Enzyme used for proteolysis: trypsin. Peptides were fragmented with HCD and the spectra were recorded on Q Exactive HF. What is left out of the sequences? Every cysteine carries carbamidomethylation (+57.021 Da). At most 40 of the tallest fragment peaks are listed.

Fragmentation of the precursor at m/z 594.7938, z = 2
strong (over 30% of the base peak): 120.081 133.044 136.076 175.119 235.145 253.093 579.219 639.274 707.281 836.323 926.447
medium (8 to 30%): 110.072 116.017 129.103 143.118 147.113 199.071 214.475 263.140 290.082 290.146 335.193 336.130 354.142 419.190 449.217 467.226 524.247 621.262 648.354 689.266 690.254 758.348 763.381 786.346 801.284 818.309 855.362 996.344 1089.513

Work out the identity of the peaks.
147.11 y1
335.19 y3
648.35 y6
763.38 y7
926.45 y8
1089.51 y9
263.14 b2
129.10 y1-H2O
235.15 a2
136.08 Imm-Y

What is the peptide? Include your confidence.
VYYDAELSTK
Match confidence: near certain, 99%

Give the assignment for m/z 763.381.
The ion at m/z 763.381 is y7, corresponding to the last 7 residues (DAELSTK), charge 1+.

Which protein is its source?
Thyroxine-binding globulin (zgc:174259, A0AB40EBQ7), residues 239 to 248 (shared; other genes: 3).

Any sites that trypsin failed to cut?
Missed cleavages: none.

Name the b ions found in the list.
b2.